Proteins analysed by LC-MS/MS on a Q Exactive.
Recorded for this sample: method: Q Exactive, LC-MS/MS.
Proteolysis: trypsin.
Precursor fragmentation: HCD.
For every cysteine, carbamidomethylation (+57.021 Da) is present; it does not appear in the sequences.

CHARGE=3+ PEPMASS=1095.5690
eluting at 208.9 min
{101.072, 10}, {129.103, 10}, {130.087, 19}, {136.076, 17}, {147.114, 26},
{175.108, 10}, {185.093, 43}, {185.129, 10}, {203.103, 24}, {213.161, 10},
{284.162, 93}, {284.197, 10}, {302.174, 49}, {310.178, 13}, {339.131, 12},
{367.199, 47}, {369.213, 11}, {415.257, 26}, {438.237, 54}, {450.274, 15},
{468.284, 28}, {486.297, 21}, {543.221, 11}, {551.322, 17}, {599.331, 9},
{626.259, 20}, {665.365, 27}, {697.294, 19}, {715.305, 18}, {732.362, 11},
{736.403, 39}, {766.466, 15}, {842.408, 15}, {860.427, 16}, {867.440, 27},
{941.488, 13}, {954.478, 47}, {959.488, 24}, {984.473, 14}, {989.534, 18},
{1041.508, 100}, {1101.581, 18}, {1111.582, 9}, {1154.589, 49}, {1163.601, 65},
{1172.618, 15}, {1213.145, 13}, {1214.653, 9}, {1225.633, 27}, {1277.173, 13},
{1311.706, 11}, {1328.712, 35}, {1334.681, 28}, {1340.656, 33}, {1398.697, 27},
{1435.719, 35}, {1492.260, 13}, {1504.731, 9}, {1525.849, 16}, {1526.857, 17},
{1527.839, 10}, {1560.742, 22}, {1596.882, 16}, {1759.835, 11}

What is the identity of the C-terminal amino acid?
Lysine [K].

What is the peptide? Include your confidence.
  TTVLAMDQVPRVTIAQGYDALSSMANIAGYK (prob. 99%)

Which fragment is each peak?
[(147.114, "y1"), (310.178, "y2"), (367.199, "y3"), (438.237, "y4"), (551.322, "y5"), (665.365, "y6"), (736.403, "y7"), (867.440, "y8"), (954.478, "y9"), (1041.508, "y10"), (1154.589, "y11"), (1225.633, "y12"), (1340.656, "y13"), (1560.742, "y15"), (1759.835, "y17"), (1163.601, "y22^2+"), (1213.145, "y23^2+"), (1277.173, "y24^2+"), (1334.681, "y25^2+"), (1435.719, "y27^2+"), (1492.260, "y28^2+"), (203.103, "b2"), (302.174, "b3"), (415.257, "b4"), (486.297, "b5"), (732.362, "b7"), (860.427, "b8"), (959.488, "b9"), (1311.706, "b12"), (1525.849, "b14"), (1596.882, "b15"), (129.103, "y1-H2O"), (130.087, "y1-NH3"), (185.093, "b2-H2O"), (284.162, "b3-H2O"), (468.284, "b5-H2O"), (599.331, "b6-H2O"), (842.408, "b8-H2O"), (941.488, "b9-H2O"), (175.108, "a2"), (185.129, "internal LA"), (213.161, "internal VL"), (284.197, "internal VLA"), (101.072, "Imm-Q"), (136.076, "Imm-Y"), (1526.857, "b14 M+1")]

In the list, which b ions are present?
b2, b3, b4, b5, b7, b8, b9, b12, b14 and b15.

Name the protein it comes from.
NAD(P) transhydrogenase, mitochondrial (NNT, Q13423), residues 172 to 202.